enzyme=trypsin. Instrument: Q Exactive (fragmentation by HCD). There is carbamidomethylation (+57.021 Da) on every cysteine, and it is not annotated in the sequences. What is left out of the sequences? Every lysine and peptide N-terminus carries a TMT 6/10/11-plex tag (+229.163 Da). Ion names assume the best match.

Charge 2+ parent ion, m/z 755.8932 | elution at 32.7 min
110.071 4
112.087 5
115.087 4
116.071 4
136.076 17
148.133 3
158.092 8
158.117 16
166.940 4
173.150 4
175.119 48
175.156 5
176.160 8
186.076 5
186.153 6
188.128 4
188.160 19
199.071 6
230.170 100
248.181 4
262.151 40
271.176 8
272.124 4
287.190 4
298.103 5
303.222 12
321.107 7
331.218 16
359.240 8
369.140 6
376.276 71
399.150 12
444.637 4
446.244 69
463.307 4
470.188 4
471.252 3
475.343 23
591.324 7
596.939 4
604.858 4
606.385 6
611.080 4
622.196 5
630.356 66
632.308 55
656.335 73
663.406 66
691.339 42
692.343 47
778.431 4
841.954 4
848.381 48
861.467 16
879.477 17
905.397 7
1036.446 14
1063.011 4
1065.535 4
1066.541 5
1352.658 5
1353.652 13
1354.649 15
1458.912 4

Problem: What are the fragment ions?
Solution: 230.170 = cleaved tag | 303.222 = a1 | 331.218 = b1 | 376.276 = y1 | 446.244 = b2 | 475.343 = y2 | 606.385 = y3 | 632.308 = b4 | 663.406 = y4 | 778.431 = y5 | 848.381 = b6 | 861.467 = y6-H2O | 879.477 = y6 | 905.397 = b7 | 1036.446 = b8 | 1065.535 = y8 | 1066.541 = y8 13C

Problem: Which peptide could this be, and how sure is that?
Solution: TN[+0.9840]ADTDGMVK (confidence 99%)